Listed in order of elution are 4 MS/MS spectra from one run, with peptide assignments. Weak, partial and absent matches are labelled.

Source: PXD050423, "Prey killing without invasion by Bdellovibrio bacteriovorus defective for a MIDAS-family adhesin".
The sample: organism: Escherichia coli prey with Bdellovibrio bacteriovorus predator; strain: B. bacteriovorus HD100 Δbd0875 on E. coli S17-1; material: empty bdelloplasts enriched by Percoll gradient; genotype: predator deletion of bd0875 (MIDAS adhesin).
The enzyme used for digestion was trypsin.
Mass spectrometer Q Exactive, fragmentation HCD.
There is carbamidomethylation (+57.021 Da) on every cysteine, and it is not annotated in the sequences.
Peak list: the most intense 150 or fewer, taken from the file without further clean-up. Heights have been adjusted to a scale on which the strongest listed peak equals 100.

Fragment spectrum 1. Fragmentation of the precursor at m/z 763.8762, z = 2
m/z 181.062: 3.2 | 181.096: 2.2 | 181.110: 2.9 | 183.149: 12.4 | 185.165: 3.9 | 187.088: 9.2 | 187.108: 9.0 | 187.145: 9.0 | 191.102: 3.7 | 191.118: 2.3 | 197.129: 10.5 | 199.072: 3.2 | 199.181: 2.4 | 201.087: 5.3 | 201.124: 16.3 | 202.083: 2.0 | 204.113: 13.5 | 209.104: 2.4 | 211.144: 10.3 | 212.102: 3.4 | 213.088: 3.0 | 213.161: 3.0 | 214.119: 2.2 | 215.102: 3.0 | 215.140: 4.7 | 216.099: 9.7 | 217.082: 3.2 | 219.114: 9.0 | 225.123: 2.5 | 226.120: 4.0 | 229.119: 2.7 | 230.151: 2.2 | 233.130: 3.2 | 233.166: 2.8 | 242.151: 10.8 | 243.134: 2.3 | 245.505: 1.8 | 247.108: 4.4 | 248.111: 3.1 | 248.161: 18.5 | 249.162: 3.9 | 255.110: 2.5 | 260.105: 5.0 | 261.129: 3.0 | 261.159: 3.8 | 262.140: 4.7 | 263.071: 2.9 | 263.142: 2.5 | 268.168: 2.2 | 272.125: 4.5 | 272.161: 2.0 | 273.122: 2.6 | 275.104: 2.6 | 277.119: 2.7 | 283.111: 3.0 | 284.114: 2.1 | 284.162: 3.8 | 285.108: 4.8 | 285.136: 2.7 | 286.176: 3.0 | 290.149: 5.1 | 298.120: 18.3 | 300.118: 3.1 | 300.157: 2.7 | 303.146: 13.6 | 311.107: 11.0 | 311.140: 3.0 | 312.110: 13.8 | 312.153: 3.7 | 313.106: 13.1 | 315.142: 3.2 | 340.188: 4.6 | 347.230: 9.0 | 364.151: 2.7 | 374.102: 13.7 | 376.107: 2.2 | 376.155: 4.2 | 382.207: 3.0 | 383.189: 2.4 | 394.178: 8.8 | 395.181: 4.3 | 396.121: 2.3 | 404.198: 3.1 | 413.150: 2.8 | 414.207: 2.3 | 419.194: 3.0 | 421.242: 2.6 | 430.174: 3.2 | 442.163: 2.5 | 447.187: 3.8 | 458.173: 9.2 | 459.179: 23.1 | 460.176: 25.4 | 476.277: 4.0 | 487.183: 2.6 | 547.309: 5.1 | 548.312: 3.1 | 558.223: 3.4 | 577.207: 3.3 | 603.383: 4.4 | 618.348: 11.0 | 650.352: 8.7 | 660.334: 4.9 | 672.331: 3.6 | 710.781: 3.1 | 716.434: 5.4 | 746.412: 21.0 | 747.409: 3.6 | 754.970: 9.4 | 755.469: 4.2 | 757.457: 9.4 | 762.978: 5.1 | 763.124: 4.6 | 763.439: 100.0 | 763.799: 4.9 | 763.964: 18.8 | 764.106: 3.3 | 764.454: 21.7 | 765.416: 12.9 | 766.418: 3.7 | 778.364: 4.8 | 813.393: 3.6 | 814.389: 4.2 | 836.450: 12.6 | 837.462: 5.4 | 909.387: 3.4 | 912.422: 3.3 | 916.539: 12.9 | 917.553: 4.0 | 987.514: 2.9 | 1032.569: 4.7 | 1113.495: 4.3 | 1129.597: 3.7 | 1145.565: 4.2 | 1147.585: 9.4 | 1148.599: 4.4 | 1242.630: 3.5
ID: WQDM[Oxidation]LAFAAEVTK at M+1
Match probability: 90%
Elemental formula: C69H104N16O21S; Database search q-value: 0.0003; Measured neutral mass: 1525.738 Da (M+1 peak); Order not shown by the fragments: W1-Q2, A6-F7, T12-K13
Annotation: 230.151 y2-H2O; 248.161 y2; 249.162 y2 iso1; 298.120 b2-NH3; 315.142 b2; 347.230 y3; 413.150 b3-NH3; 430.174 b3; 476.277 y4; 547.309 y5; 548.312 y5 iso1; 577.207 b4; 618.348 y6; 836.450 y8; 1032.569 y10-CH4SO

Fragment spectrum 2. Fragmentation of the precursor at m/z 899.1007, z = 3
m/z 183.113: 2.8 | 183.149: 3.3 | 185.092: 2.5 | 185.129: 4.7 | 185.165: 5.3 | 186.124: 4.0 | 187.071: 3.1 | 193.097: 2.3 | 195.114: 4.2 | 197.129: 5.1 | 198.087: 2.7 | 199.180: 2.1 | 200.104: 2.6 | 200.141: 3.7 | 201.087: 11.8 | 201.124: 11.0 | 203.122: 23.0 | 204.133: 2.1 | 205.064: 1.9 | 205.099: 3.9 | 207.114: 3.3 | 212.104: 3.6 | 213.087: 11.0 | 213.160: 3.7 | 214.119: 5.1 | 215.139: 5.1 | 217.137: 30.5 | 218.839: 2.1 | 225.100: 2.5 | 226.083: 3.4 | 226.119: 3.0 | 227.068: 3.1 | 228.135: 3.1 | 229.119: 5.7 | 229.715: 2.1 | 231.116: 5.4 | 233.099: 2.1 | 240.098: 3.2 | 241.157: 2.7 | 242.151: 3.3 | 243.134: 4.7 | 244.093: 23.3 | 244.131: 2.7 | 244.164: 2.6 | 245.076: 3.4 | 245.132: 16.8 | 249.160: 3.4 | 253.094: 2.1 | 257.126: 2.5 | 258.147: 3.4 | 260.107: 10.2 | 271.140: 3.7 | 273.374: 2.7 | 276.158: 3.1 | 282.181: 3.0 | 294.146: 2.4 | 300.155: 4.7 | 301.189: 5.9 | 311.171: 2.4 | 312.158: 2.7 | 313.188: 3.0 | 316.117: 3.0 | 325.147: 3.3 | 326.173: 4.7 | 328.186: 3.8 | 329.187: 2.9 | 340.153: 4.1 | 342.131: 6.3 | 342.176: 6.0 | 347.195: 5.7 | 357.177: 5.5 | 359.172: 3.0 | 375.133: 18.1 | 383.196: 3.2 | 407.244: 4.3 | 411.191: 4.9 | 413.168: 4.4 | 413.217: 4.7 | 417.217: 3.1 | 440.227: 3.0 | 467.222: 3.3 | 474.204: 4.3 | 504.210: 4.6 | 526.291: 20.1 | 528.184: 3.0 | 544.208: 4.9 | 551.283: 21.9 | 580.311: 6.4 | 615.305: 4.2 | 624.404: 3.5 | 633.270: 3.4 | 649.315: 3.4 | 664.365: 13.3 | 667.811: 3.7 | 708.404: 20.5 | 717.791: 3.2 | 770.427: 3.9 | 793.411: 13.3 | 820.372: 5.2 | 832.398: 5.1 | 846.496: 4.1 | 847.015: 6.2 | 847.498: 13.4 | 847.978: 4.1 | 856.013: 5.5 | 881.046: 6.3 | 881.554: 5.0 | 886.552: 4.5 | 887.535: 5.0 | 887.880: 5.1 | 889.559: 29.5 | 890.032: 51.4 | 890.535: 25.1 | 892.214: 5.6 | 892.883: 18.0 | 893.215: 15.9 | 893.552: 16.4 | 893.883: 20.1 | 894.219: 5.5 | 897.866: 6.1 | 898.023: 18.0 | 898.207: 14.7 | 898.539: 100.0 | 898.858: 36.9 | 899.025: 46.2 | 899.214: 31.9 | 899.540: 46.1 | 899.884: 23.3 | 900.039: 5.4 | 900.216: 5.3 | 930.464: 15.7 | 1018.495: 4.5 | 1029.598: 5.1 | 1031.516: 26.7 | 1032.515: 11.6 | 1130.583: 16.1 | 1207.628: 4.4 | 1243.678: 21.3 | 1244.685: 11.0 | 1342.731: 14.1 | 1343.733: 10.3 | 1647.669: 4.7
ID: VMQDLAEEGMTM[Oxidation]VIVTHEIGFAEK at M+1
Match probability: 50%
Alternatives: VMQDLAEEGM[Oxidation]TMVIVTHEIGFAEK at M+1 [45%]
Measured neutral mass: 2694.280 Da (M+1 peak)
Annotation (first sequence): 203.122 a2; 231.116 b2; 258.147 y2-H2O; 276.158 y2; 300.155 int. DLA; 316.117 int. EEG; 347.195 y3; 357.177 int. QDL; 359.172 b3; 375.133 int. MQD; 467.222 int. VTHE; 474.204 b4; 551.283 y5; 664.365 y6; 793.411 y7; 930.464 y8; 1031.516 y9; 1032.515 y9 iso1; 1130.583 y10; 1243.678 y11; 1244.685 y11 iso1; 1342.731 y12; 1343.733 y12 iso1

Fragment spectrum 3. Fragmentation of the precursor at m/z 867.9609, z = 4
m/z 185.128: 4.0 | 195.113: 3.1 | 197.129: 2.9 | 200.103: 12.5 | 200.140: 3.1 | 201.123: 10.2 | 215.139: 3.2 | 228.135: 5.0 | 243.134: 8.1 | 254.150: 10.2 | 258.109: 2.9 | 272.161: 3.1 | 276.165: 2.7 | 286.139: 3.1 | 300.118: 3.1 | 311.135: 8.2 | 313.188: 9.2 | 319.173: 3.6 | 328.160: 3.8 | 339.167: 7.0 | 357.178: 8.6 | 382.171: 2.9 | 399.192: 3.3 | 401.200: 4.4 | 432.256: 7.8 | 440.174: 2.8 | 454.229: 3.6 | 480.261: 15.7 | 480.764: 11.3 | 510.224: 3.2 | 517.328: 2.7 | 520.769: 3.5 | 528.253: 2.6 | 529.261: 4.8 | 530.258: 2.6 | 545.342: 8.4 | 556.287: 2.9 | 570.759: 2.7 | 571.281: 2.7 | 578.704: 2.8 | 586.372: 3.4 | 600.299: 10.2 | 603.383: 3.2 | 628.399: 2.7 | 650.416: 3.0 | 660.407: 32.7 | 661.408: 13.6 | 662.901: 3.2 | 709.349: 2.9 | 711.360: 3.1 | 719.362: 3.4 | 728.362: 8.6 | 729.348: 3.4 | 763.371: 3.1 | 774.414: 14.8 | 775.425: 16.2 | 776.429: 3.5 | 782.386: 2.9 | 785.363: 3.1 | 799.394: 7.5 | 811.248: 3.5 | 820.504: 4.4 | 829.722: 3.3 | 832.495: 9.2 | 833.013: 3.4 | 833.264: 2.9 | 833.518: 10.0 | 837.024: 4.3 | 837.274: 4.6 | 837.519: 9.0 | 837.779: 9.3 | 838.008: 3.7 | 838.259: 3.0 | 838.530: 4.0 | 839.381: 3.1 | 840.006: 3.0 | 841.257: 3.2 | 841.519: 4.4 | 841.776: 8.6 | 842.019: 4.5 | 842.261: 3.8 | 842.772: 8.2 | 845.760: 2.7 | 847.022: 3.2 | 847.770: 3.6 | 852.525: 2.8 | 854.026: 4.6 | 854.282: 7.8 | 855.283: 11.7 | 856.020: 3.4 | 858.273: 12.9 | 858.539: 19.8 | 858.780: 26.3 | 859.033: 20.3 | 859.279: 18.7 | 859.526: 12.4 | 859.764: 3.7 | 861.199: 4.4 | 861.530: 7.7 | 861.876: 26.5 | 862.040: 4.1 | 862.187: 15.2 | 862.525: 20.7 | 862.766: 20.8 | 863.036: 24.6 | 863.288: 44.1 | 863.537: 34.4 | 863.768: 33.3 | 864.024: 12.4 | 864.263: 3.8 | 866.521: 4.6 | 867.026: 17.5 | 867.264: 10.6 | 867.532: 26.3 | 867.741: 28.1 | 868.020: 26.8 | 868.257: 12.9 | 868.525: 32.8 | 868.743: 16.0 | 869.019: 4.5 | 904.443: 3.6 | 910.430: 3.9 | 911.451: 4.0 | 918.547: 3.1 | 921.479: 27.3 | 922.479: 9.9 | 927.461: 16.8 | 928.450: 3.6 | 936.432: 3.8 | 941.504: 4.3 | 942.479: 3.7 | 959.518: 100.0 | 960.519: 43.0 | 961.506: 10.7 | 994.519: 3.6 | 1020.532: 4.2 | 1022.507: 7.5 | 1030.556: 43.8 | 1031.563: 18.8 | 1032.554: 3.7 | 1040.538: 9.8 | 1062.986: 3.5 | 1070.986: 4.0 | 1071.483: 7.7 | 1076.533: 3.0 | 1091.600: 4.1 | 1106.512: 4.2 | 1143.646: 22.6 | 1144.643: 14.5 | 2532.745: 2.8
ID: ASLEQAQAQLAQAELNLQDSTLIAPSDGTLLTR at M+2
Match probability: 85%
Elemental formula: C147H248N42O54; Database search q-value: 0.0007; Measured neutral mass: 3467.814 Da (M+2 peak); Order not shown by the fragments: A1-L3, A11-L22, P25-S26, T29-L31, T32-R33
Annotation: 254.150 b3-H2O; 272.161 b3; 276.165 y2; 300.118 int. PSD; 313.188 int. AQL; 328.160 int. QAQ; 339.167 int. ELN-H2O; 357.178 int. ELN; 401.200 b4; 480.261 y9++; 480.764 y9++ iso1; 529.261 b5; 600.299 b6; 603.383 y5; 660.407 y6; 661.408 y6 iso1; 728.362 b7; 775.425 y7; 776.429 y7 iso1; 799.394 b8; 910.430 b9-NH3; 927.461 b9; 941.504 y9-H2O; 942.479 y9-NH3; 959.518 y9; 960.519 y9 iso1; 1030.556 y10; 1031.563 y10 iso1; 1040.538 b10; 1143.646 y11; 1144.643 y11 iso1

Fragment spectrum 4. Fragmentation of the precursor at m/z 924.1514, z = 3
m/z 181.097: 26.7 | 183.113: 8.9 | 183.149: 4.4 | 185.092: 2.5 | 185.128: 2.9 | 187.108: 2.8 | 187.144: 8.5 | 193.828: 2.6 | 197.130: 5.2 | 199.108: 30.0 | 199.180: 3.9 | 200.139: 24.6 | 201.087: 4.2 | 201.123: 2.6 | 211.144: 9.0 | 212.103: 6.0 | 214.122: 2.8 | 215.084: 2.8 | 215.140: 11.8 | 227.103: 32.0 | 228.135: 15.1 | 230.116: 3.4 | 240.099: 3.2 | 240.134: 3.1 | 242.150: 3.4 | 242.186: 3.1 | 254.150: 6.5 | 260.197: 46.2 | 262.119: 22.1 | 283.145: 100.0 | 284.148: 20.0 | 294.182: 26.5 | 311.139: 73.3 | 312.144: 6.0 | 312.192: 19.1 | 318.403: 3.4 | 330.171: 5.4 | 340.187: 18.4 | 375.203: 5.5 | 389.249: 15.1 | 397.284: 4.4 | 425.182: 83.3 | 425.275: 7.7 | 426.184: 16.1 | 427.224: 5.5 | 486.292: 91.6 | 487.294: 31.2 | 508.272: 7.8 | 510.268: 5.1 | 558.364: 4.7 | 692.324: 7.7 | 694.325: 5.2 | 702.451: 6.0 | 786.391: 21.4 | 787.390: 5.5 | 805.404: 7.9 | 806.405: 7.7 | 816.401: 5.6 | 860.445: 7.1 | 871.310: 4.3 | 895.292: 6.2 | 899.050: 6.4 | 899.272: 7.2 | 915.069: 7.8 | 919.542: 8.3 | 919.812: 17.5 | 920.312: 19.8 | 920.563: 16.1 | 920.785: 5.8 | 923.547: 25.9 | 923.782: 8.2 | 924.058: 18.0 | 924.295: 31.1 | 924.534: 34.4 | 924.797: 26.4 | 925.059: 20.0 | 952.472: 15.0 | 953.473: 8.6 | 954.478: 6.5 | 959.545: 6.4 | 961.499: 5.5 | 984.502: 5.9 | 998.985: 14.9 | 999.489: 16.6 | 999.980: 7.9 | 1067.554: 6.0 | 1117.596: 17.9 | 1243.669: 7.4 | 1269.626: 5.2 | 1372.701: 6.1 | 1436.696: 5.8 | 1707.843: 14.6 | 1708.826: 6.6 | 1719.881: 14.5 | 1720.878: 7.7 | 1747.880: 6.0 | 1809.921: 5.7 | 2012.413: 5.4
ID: YFNLPTILTTSFETGPNGPLVPELK with a sodium ion in place of a proton (+21.982 Da) (unlocalised)
Match probability: 40%
Measured neutral mass: 2769.432 Da
Annotation: 181.097 int. PT-H2O; 183.149 int. LP-CO; 187.144 int. TI-CO; 197.130 int. VP; 199.108 int. PT; 200.139 int. NL-CO; 211.144 int. LP; 212.103 int. PN; 215.140 int. TI; 227.103 int. PE; 228.135 int. NL; 242.186 y2-H2O; 260.197 y2; 262.119 int. FN; 283.145 a2; 284.148 a2 iso1; 294.182 int. LPT-H2O; 311.139 b2; 312.144 b2 iso1; 312.192 int. LPT; 340.187 int. PEL; 375.203 int. FNL; 389.249 y7-H2O++; 425.182 b3; 425.275 int. LPTI; 426.184 b3 iso1; 486.292 y4; 487.294 y4 iso1; 961.499 y18++; 1372.701 y13